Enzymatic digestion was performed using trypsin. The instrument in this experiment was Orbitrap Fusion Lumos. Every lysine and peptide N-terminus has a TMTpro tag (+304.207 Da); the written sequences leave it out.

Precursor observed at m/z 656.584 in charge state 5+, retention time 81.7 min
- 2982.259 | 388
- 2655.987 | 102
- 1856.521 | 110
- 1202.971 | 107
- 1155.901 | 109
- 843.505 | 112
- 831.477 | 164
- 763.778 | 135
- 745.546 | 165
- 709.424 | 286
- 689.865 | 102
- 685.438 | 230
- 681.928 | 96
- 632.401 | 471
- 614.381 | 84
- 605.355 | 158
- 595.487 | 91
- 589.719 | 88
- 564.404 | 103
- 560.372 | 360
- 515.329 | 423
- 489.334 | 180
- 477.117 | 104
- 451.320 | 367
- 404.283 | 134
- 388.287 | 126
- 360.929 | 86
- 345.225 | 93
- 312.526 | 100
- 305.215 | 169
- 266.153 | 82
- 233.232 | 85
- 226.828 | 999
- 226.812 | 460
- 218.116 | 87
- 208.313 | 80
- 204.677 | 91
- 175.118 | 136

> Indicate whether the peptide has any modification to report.
No, there is none to report.

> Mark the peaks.
175.118 = y1 | 345.225 = y3 | 515.329 = y5 | 685.438 = y7 | 843.505 = y9 | 489.334 = b2 | 560.372 = b3 | 831.477 = b6 | 632.401 = b7(2+) | 681.928 = b8(2+) | 709.424 = b12(3+) | 763.778 = b13(3+) | 605.355 = GDK internal | 305.215 = tag ion

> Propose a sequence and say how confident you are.
LAAVGDKVTDKDYFGTGLGIAVR
Estimated probability: 0.99
Next best: none close

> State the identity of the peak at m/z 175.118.
The signal at m/z 175.118 corresponds to y1, namely the last residue (R), charge 1+.